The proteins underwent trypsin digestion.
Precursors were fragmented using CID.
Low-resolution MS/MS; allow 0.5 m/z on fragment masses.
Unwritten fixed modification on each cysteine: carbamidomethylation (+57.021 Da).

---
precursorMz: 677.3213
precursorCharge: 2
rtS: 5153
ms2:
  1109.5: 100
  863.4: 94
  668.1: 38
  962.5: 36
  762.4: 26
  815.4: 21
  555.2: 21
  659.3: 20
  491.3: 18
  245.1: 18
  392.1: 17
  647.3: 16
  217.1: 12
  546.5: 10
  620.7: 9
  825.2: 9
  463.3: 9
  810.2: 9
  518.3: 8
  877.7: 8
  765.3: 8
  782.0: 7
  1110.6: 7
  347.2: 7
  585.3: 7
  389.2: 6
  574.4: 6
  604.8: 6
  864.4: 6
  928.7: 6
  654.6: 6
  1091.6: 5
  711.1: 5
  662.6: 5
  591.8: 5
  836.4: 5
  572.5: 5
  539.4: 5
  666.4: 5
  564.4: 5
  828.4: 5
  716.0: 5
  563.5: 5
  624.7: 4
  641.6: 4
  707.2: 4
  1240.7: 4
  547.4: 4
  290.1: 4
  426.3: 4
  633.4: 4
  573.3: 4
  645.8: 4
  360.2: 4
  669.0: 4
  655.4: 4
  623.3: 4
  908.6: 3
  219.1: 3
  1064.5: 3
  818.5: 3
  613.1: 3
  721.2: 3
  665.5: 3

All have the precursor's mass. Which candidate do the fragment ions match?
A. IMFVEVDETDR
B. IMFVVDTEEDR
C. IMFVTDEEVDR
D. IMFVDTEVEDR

Chosen: C (IMFVTDEEVDR). Count of matched b and y ions: 11 for A, 11 for B, 18 for C and 15 for D.

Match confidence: 0.99
Explained peaks:
  290.1 y2
  389.2 y3
  518.3 y4
  647.3 y5
  762.4 y6
  863.4 y7
  962.5 y8
  1109.5 y9
  555.2 y9++
  1240.7 y10
  620.7 y10++
  245.1 b2
  392.1 b3
  491.3 b4
  707.2 b6
  836.4 b7
  1064.5 b9
  1091.6 y9-H2O
  546.5 y9-H2O++
  574.4 b5-H2O
  818.5 b7-H2O
  217.1 a2
  463.3 a4
  668.1 prec-H2O++
  864.4 y7 M+1
  1110.6 y9 M+1